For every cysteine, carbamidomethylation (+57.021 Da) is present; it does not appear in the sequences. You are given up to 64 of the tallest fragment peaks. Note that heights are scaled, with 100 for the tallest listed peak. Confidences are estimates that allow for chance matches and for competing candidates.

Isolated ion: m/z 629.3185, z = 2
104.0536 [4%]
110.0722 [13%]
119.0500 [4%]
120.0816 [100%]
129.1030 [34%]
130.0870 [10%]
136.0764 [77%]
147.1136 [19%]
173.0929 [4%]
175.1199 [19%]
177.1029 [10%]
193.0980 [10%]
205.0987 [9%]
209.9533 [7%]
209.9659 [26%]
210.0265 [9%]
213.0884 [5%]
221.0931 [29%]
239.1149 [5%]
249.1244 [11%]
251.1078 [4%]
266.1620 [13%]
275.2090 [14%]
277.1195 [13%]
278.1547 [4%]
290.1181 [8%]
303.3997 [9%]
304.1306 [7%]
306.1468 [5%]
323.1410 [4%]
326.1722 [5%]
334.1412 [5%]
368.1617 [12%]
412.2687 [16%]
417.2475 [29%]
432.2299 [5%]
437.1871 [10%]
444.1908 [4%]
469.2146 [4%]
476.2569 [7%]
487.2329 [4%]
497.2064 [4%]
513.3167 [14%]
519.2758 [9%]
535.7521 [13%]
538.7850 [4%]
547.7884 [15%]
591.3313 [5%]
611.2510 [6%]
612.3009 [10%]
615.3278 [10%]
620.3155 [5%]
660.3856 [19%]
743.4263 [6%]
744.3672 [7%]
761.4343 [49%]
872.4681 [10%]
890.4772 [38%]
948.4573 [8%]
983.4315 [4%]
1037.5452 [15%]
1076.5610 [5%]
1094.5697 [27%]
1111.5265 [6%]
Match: YGFETFTHKK
Estimated probability: 0.99
Elemental formula: C60H84N14O16
Calculated mass: 1256.6190 Da
Error: +2.8 ppm
Explained intensity: 72%
Backbone bonds with an ion: 9 of 9
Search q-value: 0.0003
Precursor neutral mass: 1256.622 Da
Order not fixed by the main ion series: none
Ion assignments: 120.0816: imm F; 136.0764: imm Y; 761.4343: y6; 890.4772: y7; 129.1030: y1-H2O; 221.0931: b2; 1094.5697: y9; 147.1136: y1; 660.3856: y5; 412.2687: y3; 1037.5452: y8; 547.7884: y9++; 513.3167: y4; 275.2090: y2; 266.1620: int HK; 277.1195: int FE; 110.0722: imm H; 368.1617: b3; 249.1244: int TF; 177.1029: int GF-CO; 193.0980: a2; 872.4681: y7-H2O; 130.0870: y1-NH3; 205.0987: int GF; 519.2758: y8++; 743.4263: y6-H2O; 1111.5265: b9; 239.1149: int TH; 620.3155: p-H2O++; 1076.5610: y9-H2O; 334.1412: int GFE; 497.2064: b4; 487.2329: int TFTH; 983.4315: b8; 538.7850: y9-H2O++

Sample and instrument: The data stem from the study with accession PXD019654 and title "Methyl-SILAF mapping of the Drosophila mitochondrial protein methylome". The sample was sourced from Drosophila melanogaster. The protease here was trypsin. Fragmentation | HCD.